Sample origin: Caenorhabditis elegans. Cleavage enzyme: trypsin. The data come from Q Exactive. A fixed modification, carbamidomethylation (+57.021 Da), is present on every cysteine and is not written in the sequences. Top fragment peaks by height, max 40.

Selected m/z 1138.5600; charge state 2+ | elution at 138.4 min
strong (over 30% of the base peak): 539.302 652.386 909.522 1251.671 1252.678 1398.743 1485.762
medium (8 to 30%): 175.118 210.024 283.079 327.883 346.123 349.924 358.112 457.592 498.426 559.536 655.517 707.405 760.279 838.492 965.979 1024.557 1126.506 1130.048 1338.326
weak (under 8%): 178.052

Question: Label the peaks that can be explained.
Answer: 175.12 (y1 +R); 539.30 (y4 +HNL); 652.39 (y5 +L); 838.49 (y7 +SV); 909.52 (y8 +A); 1024.56 (y9 +D); 1251.67 (y11 +LN); 1398.74 (y12 +F); 1485.76 (y13 +S); 346.12 (b3 +TED); 1252.68 (y11 isotope)

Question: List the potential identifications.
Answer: TEDMSNLSFLNDASVLHNLR - highly likely, 90%

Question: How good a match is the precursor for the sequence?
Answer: Calculated m/z: 1138.5524; error: +6.7 ppm.

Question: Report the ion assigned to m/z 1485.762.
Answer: m/z 1485.762: y13, the last 13 residues (SFLNDASVLHNLR), charge 1+.

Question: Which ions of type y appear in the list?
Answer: y1, y4, y5, y7, y8, y9, y11, y12 and y13.

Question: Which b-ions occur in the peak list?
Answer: b3.